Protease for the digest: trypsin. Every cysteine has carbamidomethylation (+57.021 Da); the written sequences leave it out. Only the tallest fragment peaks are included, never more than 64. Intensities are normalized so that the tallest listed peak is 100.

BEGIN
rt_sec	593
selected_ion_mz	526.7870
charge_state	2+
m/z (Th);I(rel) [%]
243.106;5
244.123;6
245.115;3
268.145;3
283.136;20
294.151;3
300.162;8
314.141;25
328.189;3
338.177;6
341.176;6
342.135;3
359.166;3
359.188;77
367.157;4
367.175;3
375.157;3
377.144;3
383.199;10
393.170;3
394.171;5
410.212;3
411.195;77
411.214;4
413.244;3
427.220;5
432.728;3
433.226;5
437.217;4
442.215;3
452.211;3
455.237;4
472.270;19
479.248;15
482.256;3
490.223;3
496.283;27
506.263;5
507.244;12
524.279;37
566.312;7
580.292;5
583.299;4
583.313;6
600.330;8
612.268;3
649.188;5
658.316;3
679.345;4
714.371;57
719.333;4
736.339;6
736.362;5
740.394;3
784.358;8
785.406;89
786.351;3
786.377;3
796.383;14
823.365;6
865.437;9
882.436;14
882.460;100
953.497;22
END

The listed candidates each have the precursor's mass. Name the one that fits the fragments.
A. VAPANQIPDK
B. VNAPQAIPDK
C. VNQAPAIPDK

Answer: A
b and y ions with a match: 7 for A, 3 for B and 3 for C.

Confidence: 99%
Explained peaks:
882.460	y8
785.406	y7
359.188	y3
411.195	PANQ internal
714.371	y6
524.279	PANQI internal
314.141	ANQ internal
953.497	y9
283.136	PAN internal
472.270	y4
865.437	y8-NH3
600.330	y5
341.176	y3-H2O
243.106	NQ internal
583.299	y5-NH3
432.728	y8-H2O++